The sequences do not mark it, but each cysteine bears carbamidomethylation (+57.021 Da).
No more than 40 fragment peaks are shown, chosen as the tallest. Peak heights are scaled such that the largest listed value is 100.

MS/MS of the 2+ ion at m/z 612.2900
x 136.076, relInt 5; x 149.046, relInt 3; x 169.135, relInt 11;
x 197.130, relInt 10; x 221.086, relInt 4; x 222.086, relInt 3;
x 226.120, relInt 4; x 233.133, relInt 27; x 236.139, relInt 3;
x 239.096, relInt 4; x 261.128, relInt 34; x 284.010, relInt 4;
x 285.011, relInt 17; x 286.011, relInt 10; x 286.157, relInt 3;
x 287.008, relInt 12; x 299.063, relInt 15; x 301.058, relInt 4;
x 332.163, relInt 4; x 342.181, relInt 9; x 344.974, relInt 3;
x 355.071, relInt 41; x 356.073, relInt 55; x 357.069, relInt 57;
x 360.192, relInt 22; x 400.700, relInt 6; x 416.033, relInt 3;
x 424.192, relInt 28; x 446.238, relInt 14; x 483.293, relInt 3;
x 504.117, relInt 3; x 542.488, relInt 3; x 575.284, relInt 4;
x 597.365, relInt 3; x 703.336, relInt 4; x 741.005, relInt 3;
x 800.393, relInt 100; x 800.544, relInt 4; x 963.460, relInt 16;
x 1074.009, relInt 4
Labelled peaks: {"imm(Y)": 136.076, "b2-CH4SO": 197.130, "int PQ": 226.120, "a2": 233.133, "b2": 261.128, "y3-NH3": 342.181, "b3-CH4SO": 360.192, "y7^2": 400.700, "b3": 424.192, "y4": 446.238, "y5": 575.284, "y6": 703.336, "y7": 800.393, "y8": 963.460}
Interpretation: M[+15.9949]LYPQESPSR [99%]
Molecular formula: C52H82N14O18S
Precursor error: +0.2 ppm
Share of listed intensity explained: 50%
Backbone bonds with an ion: 5 of 9
Protein: Beta-glucuronidase (GUSB, P08236)
Species: Homo sapiens
Measured neutral mass: 1222.565 Da
Order not shown by the fragments: M1-L2, S7-R10

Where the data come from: Sample source (organism): Homo sapiens. Fragmentation method: HCD.